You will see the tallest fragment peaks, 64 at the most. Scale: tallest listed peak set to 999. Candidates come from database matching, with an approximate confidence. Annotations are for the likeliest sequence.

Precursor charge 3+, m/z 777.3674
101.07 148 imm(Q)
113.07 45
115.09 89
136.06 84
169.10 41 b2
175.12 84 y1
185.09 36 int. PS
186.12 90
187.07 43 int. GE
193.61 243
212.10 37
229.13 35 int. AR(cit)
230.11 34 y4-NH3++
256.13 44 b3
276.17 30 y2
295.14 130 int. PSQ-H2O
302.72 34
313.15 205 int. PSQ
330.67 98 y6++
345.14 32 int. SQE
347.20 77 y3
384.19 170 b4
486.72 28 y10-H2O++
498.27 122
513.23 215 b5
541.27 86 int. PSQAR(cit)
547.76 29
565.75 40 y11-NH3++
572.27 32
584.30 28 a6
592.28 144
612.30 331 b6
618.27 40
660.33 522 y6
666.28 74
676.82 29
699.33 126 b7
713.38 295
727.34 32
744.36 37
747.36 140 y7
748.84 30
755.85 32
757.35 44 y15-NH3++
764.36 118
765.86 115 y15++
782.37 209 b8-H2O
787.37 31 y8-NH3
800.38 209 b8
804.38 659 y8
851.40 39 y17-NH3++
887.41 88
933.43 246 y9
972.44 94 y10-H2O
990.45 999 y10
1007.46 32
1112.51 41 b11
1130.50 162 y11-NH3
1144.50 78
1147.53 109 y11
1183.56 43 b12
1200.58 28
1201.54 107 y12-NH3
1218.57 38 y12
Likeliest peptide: PASQEVSTPSQAR(cit)GEGSPSEATR
How sure: 0.99
Modifications: citrullination on R13; Monoisotopic mass: 2329.0782 Da; Cleavages seen: 17 of 22; Protein's organism: Homo sapiens; Observed mass: 2329.080 Da

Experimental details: Species: Homo sapiens. Experimental condition: material: saliva; clinical group: healthy; fraction: 2. Protease used: trypsin. Fragmentation was done with HCD.